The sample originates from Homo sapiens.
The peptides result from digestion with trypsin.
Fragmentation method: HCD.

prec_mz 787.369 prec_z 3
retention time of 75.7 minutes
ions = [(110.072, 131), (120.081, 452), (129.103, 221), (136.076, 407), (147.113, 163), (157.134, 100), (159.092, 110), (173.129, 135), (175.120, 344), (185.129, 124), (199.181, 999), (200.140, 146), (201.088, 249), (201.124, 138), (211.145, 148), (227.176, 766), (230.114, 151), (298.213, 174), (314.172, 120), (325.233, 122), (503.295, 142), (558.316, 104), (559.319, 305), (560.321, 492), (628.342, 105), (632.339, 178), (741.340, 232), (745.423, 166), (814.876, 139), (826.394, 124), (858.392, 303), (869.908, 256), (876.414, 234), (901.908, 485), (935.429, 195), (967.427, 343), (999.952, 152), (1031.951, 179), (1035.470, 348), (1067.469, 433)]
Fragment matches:
ion	m/z
y1+ +R	175.120
y4+ +TNL	503.295
y5+ +E	632.339
y6+ +L	745.423
y12++	741.340
y13++ +F	814.876
y14++ +S	858.392
y15++ +S	901.908
y16++ +M	967.427
y17++ +E	1031.951
y18++ +A	1067.469
b2+ +LL	227.176
b3+ +A	298.213
y14-CH4SO++	826.394
y15-CH4SO++	869.908
y16-CH4SO++	935.429
y17-CH4SO++	999.952
y18-CH4SO++	1035.470
a2+	199.181
internal LA-CO	157.134
internal LA	185.129
internal AE	201.088
internal LAE	314.172
F immonium	120.081
ID: LLAEMSSFC(cam)GDM(ox)EKLETNLR
Match probability: 0.99
PTMs: carbamidomethylation on C9 and oxidation on M12 | Matched intensity: 69% | Bonds covered: 11 of 19 | Protein: Apoptosis inhibitor 5 (API5, Q9BZZ5) | Position in protein: 289-308 | Observed mass: 2359.085 Da